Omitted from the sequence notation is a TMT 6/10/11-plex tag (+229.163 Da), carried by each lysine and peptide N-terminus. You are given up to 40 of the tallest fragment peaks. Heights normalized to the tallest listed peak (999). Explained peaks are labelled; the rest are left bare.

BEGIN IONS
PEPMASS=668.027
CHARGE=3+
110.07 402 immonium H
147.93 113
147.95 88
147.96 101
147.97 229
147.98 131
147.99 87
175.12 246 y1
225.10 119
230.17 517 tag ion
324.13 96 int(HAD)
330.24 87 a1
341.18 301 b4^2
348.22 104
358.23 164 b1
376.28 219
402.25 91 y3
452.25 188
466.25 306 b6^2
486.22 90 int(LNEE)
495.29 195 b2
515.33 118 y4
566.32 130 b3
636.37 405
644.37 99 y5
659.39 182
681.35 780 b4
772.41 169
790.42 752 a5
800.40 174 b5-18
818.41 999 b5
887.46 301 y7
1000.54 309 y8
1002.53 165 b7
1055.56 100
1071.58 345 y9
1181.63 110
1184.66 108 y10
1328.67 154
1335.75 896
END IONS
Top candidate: QHADHLALNEEIINR
Posterior probability: 99%
Also possible: nothing close
Mods: only the fixed ones
Explained intensity: 67%
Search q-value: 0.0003
Organism: Canis lupus
Neutral mass: 2001.059 Da
Residues the ladder does not order: N9-E10, I13-N14

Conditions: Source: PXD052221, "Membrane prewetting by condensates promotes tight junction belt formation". This one is from Canis lupus familiaris. Time-resolved APEX2 proximity proteomics of ZO-1 in MDCK-II cells after a calcium switch, to follow how tight junction composition changes during belt assembly. Samples are compared with the calcium-depleted state (time zero) using TMT10plex labelling. Experimental condition: strain: MDCK-II. The protease here was trypsin. For these measurements the instrument was Orbitrap Fusion Lumos.